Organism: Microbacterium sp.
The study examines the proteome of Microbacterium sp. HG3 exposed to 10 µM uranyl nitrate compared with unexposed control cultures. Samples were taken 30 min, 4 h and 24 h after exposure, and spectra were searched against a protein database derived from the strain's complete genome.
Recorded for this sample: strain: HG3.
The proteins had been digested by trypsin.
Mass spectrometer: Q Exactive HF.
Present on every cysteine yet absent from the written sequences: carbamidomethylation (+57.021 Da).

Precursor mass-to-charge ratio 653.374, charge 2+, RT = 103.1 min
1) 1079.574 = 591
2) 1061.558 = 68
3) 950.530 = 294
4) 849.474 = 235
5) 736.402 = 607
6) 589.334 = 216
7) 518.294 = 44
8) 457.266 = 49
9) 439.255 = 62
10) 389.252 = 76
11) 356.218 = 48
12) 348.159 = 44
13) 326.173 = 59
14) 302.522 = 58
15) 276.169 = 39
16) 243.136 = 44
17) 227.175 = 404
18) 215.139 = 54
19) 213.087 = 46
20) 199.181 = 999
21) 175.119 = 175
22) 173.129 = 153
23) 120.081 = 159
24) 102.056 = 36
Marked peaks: 175.119: y1 +R, 276.169: y2 +T, 389.252: y3 +L, 518.294: y4 +E, 589.334: y5 +A, 736.402: y6 +F, 950.530: y8 +TL, 1079.574: y9 +E, 227.175: b2 +LI, 356.218: b3 +E, 457.266: b4 +T, 1061.558: y9-H2O, 439.255: b4-H2O, 199.181: a2, 215.139: internal TL, 243.136: internal IE, 348.159: internal FAE, 102.056: immonium E, 120.081: immonium F
Proposed sequence: LIETLFAELTR, 0.99
PTMs: none
Bonds covered: 9 of 10
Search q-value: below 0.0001
Stretches of unproven order: none